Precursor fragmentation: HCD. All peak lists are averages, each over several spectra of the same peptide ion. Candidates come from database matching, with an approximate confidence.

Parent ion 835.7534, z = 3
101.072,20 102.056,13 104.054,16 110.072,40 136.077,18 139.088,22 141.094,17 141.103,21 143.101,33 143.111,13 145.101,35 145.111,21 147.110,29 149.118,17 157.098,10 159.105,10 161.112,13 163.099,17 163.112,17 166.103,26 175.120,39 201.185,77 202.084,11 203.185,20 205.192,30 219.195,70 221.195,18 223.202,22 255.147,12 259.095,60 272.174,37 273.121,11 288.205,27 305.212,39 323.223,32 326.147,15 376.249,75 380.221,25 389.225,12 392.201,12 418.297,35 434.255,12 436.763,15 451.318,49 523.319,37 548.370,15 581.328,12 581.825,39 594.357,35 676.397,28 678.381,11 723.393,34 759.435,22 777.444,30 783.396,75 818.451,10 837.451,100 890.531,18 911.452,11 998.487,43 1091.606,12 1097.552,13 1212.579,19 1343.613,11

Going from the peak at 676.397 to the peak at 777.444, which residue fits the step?
With a residue mass of 101.048, threonine (T) matches the gap of 101.047.

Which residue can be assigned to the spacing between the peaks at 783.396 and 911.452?
Gap: 128.056 | Match: glutamine (Q) | Residue mass: 128.059

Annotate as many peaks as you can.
{"175.120": "y1", "272.174": "y2", "783.396": "y6", "392.201": "y6^2", "911.452": "y7", "998.487": "y8", "1097.552": "y9", "1212.579": "y10", "1343.613": "y11", "376.249": "b1", "676.397": "b4", "777.444": "b5", "890.531": "b6", "1091.606": "b8", "255.147": "y2-17", "759.435": "b5-18", "273.121": "int. SNA", "326.147": "int. PNN", "101.072": "immonium Q", "104.054": "immonium M", "305.212": "intact tag"}

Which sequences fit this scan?
[iTRAQ8plex]-ATQATLSNAMDVSQPNNWPR [99%]

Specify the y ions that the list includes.
y1, y2, y6, y7, y8, y9, y10 and y11.

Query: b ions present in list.
b1, b4, b5, b6 and b8.

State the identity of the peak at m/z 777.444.
For m/z 777.444, the assignment is b5: the first 5 residues (ATQAT), charge 1+.

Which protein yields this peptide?
Threonine synthase (thrC, P00934), residues 292 to 311.